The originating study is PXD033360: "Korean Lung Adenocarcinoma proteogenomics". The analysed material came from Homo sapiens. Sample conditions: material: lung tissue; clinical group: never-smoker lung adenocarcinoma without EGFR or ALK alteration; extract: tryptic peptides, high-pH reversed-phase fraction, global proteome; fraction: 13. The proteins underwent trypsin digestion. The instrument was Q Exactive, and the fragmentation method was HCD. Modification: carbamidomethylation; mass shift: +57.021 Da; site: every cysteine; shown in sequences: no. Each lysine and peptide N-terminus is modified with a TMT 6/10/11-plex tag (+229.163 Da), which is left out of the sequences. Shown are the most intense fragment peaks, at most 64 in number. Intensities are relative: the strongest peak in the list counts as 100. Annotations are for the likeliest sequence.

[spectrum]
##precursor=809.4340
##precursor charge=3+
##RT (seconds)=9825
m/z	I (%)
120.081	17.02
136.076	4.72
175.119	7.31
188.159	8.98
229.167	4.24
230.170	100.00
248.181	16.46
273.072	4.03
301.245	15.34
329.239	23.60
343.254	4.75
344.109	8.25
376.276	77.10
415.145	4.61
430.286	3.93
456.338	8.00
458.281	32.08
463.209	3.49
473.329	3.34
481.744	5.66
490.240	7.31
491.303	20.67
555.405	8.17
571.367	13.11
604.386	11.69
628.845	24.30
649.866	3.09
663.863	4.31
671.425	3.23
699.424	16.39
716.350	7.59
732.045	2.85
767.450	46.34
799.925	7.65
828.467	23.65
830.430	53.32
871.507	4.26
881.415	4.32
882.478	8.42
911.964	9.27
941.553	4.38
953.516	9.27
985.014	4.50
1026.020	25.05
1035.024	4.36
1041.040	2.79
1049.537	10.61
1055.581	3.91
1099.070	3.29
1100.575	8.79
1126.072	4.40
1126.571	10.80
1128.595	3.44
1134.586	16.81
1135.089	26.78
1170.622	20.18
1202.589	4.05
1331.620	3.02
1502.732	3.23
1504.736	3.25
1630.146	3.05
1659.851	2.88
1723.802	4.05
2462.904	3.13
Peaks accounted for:
* 120.081 = imm F
* 136.076 = imm Y
* 230.170 = cleaved tag
* 301.245 = a1
* 329.239 = b1
* 376.276 = y1
* 430.286 = a2
* 458.281 = b2
* 490.240 = int. DRFA
* 491.303 = y2
* 571.367 = b3
* 604.386 = y3
* 628.845 = y8++
* 663.863 = b9++
* 671.425 = a4
* 699.424 = b4
* 767.450 = y4
* 799.925 = y11++
* 828.467 = b5
* 830.430 = b12++
* 882.478 = y5
* 911.964 = b13++
* 941.553 = b6
* 953.516 = y6
* 985.014 = y14++
* 1026.020 = b15++
* 1049.537 = y15++
* 1100.575 = y7
* 1170.622 = b8
* 1659.851 = b12
Shortlist:
  VELQELNDRFAN(deam)YIDK [99%]
PTMs: deamidation on N12
Chemical formula: C103[13C]8H174N24[15N]2O34
Theoretical neutral mass: 2425.2895 Da
Bonds covered: 14 of 15
Species: Homo sapiens
Neutral mass: 2425.280 Da
Order not fixed by the main ion series: N7-D8